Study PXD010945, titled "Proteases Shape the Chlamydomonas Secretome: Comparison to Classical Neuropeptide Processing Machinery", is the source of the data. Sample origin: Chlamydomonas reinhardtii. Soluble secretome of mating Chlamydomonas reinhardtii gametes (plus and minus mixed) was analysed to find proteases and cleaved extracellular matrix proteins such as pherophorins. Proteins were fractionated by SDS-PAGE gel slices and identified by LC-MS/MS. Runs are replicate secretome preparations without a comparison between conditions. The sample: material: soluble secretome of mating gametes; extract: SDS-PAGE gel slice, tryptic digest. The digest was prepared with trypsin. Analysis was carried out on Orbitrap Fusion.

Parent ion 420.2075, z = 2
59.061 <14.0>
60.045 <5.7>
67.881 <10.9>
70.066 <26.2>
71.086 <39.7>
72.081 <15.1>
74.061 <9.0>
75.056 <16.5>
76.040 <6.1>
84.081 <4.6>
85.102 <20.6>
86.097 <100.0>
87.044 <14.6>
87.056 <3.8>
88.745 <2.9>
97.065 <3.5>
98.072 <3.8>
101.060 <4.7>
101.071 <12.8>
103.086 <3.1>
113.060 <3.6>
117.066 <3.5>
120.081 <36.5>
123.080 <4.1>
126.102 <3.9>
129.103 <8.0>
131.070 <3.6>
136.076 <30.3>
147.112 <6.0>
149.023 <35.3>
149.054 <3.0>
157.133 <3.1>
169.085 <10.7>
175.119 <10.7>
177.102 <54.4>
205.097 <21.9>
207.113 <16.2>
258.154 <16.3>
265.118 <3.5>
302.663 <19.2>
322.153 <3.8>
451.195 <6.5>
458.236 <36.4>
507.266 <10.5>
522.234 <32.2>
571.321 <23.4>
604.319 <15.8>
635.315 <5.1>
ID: GFIAEM(+15.99)R (prob. 99%)
Modified residues: oxidation on M6
Elemental formula: C36H58N10O11S
Mass error: -0.3 ppm
Cleavages seen: 5 of 6
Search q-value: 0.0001
Organism: Chlamydomonas reinhardtii
Neutral mass: 838.400 Da
Order not fixed by the main ion series: G1-F2
Matched peaks: 175.119: y1, 322.153: y2, 451.195: y3, 522.234: y4, 635.315: y5, 205.097: b2, 258.154: y2-CH4SO, 458.236: y4-CH4SO, 571.321: y5-CH4SO, 177.102: a2, 86.097: imm. L/I, 120.081: imm. F